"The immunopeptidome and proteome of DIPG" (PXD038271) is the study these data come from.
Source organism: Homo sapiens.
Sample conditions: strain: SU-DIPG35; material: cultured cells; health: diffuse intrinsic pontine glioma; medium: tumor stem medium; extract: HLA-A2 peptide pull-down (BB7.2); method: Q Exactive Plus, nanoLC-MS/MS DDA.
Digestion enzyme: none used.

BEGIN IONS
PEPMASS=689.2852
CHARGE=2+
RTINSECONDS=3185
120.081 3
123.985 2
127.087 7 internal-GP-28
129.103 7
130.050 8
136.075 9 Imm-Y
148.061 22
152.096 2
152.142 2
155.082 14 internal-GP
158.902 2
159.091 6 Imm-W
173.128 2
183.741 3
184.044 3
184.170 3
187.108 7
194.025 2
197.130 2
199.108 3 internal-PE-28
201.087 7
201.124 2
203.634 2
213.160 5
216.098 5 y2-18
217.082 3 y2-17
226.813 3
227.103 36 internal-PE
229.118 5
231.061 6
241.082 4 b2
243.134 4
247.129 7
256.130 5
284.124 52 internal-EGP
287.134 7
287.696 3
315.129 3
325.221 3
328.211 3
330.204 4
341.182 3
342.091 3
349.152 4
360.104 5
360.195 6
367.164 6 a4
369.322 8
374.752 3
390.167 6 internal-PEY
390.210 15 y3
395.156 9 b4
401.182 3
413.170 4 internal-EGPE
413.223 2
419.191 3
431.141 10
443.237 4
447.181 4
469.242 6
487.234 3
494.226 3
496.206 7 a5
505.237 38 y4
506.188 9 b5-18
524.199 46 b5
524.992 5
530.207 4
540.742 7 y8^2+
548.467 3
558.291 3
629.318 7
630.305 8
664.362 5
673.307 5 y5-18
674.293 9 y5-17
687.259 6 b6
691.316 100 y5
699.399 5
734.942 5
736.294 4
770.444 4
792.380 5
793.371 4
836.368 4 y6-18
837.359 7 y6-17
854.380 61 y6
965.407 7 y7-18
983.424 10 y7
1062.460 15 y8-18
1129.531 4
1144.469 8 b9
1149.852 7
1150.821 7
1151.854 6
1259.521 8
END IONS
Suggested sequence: [-17.0265]-QEGPEYWDRNT (prob. 0.99)
Modified residues: cyclisation to pyroglutamate on the N-terminus | Molecular formula: C60H80N16O22 | Precursor mass error: -5.4 ppm | Matched intensity: 63% | Organism: Homo sapiens | Observed mass: 1376.556 Da | Residues the ladder does not order: Q1-E2, N10-T11